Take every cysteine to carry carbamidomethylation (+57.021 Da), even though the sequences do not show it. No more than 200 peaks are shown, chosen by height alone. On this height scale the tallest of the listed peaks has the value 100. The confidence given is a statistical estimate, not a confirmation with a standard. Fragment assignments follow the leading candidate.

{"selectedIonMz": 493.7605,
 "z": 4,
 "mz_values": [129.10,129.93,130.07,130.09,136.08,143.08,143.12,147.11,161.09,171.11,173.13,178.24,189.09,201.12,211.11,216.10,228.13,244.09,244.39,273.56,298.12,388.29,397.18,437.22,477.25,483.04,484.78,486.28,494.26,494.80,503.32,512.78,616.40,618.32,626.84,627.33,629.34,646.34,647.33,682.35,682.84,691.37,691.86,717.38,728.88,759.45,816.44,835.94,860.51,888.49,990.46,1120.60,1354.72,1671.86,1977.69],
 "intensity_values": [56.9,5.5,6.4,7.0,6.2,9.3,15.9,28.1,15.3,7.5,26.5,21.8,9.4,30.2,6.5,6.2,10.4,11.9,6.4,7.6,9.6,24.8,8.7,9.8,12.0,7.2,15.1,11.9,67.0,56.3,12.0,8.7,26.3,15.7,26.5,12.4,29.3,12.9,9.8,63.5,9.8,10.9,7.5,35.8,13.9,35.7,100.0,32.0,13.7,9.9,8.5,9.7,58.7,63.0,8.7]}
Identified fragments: 147.11: y1 +K | 388.29: y3 +LK | 503.32: y4 +D | 616.40: y5 +L | 1120.60: y10 | 629.34: y11++ +H | 1354.72: y12 +P | 835.94: y15++ +SQT | 201.12: b2 +LS | 618.32: b6 | 129.10: y1-H2O | 130.09: y1-NH3 | 486.28: y4-NH3 | 173.13: a2
ID: LSTSQTPHGQTSMLDLKK
Confidence: almost certain
Modified residues: none; Elemental formula: C83H142N24O29S; Calculated mass: 1971.0095 Da; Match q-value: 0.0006; Measured neutral mass: 1971.013 Da; Order taken from the database: L1-S2, S4-T6, G9-M13, L16-K17

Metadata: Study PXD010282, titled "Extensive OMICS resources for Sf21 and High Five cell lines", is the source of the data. Species listed for the study: Spodoptera frugiperda and Trichoplusia ni. Sample conditions: strain: High Five; material: cells; extract: tryptic peptides, high pH reversed-phase prefractionated; method: MaxQuant Andromeda peak list, HCD FTMS. Cleaved with trypsin. Where isotope peaks gave a fragment's charge, it was converted to its singly charged m/z.